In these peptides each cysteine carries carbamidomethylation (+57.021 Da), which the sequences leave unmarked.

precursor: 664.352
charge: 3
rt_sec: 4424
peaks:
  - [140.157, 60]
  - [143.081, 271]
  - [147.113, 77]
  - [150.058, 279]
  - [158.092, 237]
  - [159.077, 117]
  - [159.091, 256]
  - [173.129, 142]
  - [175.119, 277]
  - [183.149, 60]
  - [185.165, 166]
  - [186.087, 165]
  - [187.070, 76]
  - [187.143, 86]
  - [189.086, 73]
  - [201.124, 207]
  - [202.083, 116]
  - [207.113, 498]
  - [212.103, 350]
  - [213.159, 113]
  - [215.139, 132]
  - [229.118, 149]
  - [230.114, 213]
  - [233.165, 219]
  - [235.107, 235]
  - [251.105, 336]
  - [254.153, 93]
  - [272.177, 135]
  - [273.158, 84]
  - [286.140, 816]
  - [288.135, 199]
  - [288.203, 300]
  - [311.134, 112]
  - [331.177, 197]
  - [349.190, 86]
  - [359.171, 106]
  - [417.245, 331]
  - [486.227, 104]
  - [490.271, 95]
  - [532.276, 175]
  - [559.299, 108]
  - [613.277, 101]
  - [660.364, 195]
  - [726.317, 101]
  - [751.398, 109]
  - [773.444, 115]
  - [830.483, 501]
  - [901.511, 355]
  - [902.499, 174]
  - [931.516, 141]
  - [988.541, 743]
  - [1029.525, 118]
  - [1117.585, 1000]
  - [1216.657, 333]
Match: AASFIGDLVESAGLKDELR 0.99
Calculated mass: 1990.0371 Da | Organism: Madurella mycetomatis | Peptide ends: one end was not made by the enzyme
Identified fragments:
  143.081 b2
  158.092 y1-NH3
  159.077 int AS
  175.119 y1
  185.165 int LV-CO
  201.124 int DL-CO
  207.113 int SF-CO
  212.103 b3-H2O
  213.159 int LV
  229.118 int DL
  230.114 b3
  235.107 int SF
  286.140 int IGD
  288.203 y2
  359.171 b4-H2O
  417.245 y3
  490.271 b5
  532.276 y4
  559.299 y10²⁺
  660.364 y5
  751.398 y14²⁺
  773.444 y6
  830.483 y7
  901.511 y8
  988.541 y9
  1117.585 y10
  1216.657 y11

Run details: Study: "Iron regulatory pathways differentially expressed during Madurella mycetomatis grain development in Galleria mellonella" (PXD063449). Organism(s): Madurella mycetomatis. Sample conditions: strain: MM55; material: mycelia; treatment: iron limitation; time: 7 days; medium: iron-deplete yeast nitrogen base with glucose and glutamine, pH 6.5; extract: SDS lysate, FASP tryptic digest. The protein sample was treated with trypsin for digestion. The measurements used Q Exactive as the mass spectrometer and HCD for fragmentation.